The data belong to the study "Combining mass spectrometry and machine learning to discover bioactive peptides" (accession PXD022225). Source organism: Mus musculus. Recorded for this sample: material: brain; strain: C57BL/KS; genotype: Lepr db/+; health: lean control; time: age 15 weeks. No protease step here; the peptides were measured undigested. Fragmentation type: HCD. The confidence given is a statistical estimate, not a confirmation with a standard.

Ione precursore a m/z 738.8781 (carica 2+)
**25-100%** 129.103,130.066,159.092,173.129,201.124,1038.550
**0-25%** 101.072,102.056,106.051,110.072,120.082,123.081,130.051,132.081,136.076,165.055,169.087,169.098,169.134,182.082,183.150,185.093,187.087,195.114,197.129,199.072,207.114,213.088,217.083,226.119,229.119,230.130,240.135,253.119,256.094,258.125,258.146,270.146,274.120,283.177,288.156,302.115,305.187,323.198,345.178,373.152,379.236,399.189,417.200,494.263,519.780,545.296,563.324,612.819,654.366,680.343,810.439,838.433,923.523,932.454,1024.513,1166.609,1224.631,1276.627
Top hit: SLSEKPPAIDWAY
Probability: 0.99
Modifications: none; Formula: C69H101N15O21; Calculated monoisotopic mass: 1475.7296 Da; Explained intensity: 67%; Bonds covered: 9 of 12; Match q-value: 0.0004; Protein match: ATP synthase peripheral stalk subunit d, mitochondrial (Atp5pd, Q9DCX2); Observed mass: 1475.742 Da
Ion assignments:
* 102.056 = Imm-E
* 136.076 = Imm-Y
* 159.092 = Imm-W
* 169.098 = internal-PA
* 173.129 = a2+
* 182.082 = y1+
* 195.114 = internal-PP
* 199.072 = internal-SE-H2O
* 201.124 = b2+
* 217.083 = internal-SE
* 229.119 = internal-ID
* 230.130 = internal-WA-CO
* 240.135 = internal-EK-H2O
* 253.119 = y2+
* 258.125 = internal-WA
* 258.146 = internal-EK
* 270.146 = b3-H2O+
* 274.120 = internal-DW-CO
* 288.156 = b3+
* 302.115 = internal-DW
* 345.178 = internal-SEK
* 373.152 = internal-DWA
* 379.236 = internal-PPAI
* 399.189 = b4-H2O+
* 417.200 = b4+
* 494.263 = internal-PPAID
* 519.780 = b10++
* 545.296 = b5+
* 612.819 = b11++
* 680.343 = internal-PPAIDW
* 810.439 = b8+
* 923.523 = b9+
* 932.454 = y8+
* 1038.550 = b10+
* 1224.631 = b11+
* 1276.627 = y11+